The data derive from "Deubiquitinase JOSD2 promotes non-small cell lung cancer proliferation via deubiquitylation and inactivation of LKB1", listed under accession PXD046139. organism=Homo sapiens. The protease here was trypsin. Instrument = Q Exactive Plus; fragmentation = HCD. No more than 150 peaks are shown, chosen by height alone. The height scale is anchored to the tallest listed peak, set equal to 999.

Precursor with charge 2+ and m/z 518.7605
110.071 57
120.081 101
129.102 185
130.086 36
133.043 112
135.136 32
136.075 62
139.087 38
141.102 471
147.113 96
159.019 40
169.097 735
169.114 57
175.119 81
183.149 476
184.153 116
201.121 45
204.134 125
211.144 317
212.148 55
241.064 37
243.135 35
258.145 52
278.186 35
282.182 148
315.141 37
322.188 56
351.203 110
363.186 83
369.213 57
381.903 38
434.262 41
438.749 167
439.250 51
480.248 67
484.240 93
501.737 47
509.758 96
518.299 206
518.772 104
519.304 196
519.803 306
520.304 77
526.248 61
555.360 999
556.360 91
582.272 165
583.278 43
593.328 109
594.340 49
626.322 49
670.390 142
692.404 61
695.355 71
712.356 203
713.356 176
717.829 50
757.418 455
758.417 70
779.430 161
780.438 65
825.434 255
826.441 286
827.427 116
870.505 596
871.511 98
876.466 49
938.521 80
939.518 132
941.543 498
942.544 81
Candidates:
  C(cam)PSVIEFGK (prob. 90%)
Modified residues: carbamidomethylation on C1
Elemental formula: C46H73N11O14S
Calculated mass: 1035.5059 Da
Precursor mass error: +0.5 ppm
Intensity explained: 15%
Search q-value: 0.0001
Source protein: Histone acetyltransferase KAT6A (KAT6A, Q92794)
Protein's organism: Homo sapiens
Stretches of unproven order: none
Peaks accounted for: 120.081 = F immonium; 129.102 = y1-H2O; 130.086 = y1-NH3; 133.043 = a1; 147.113 = y1; 204.134 = y2; 351.203 = y3; 438.749 = y8^2; 439.250 = y8^2+i; 480.248 = y4; 509.758 = prec-H2O^2; 593.328 = y5; 692.404 = y6; 779.430 = y7; 780.438 = y7+i